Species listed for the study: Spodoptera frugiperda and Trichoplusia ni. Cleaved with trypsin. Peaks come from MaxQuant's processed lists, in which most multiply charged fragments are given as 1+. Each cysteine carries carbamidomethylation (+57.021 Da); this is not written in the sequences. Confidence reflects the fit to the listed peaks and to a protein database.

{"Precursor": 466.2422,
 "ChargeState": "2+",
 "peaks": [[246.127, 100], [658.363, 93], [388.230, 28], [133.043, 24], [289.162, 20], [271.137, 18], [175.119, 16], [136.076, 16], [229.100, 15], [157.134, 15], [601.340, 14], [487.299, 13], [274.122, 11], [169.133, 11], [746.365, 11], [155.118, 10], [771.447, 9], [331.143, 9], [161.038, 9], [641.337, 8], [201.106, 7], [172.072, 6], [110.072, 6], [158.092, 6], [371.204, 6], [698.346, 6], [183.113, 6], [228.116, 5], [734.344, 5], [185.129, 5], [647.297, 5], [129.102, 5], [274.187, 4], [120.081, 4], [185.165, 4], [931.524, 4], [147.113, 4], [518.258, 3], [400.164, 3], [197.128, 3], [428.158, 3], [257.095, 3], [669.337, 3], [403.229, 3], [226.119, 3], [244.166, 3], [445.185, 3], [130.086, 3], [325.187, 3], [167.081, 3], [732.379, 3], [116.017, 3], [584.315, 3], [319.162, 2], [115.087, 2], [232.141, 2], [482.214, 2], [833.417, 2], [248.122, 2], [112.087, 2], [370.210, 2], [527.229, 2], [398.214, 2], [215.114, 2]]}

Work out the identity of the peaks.
  175.119 y(1)
  232.141 y(2)
  289.162 y(3)
  388.230 y(4)
  487.299 y(5)
  601.340 y(6)
  658.363 y(7)
  771.447 y(8)
  274.122 b(2)
  331.143 b(3)
  445.185 b(4)
  158.092 y(1)-NH3
  215.114 y(2)-NH3
  371.204 y(4)-NH3
  584.315 y(6)-NH3
  641.337 y(7)-NH3
  428.158 b(4)-NH3
  527.229 b(5)-NH3
  133.043 a(1)
  246.127 a(2)
  172.072 int GN
  271.137 int GNV
  370.210 int GNVV
  112.087 R-NH3 immonium

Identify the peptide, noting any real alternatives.
CLGNVVGGR (prob. 99%)

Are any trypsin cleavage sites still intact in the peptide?
No site was missed.

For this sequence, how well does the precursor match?
The mass error is -0.7 ppm, as the calculated m/z is 466.2425.